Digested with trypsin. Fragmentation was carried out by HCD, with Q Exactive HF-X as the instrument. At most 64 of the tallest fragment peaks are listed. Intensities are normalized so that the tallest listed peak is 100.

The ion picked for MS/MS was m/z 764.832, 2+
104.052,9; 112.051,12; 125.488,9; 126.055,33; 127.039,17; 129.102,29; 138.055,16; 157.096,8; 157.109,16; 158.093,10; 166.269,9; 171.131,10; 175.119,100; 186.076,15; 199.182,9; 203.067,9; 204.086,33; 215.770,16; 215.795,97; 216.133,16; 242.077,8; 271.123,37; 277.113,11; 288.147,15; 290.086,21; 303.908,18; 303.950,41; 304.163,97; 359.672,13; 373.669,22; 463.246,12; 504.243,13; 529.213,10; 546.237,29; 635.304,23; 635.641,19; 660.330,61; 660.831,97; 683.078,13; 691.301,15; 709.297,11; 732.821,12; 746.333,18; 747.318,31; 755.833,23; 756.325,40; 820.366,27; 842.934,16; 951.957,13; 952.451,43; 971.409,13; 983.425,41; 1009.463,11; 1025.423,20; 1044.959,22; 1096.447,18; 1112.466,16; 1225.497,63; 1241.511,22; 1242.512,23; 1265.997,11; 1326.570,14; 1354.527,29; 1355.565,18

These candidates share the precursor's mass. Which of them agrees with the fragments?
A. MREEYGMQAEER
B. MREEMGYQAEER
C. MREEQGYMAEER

A: MREEYGMQAEER. In terms of matched b and y ions, the counts are 14 for A, 12 for B and 12 for C.

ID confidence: secure, 99%
Peak identities: {"imm. M": 104.052, "y1-H2O": 157.109, "y1-NH3": 158.093, "y1": 175.119, "b2-NH3": 271.123, "b2": 288.147, "y2": 304.163, "y4": 504.243, "b4-NH3": 529.213, "b4": 546.237, "b5": 709.297, "precursor-H2O 2+": 755.833, "precursor-NH3 2+": 756.325, "y7": 820.366, "y8": 983.425, "b8": 1025.423, "b9": 1096.447, "y9": 1112.466, "b10": 1225.497, "y10": 1241.511, "y10 isotope": 1242.512, "b11": 1354.527}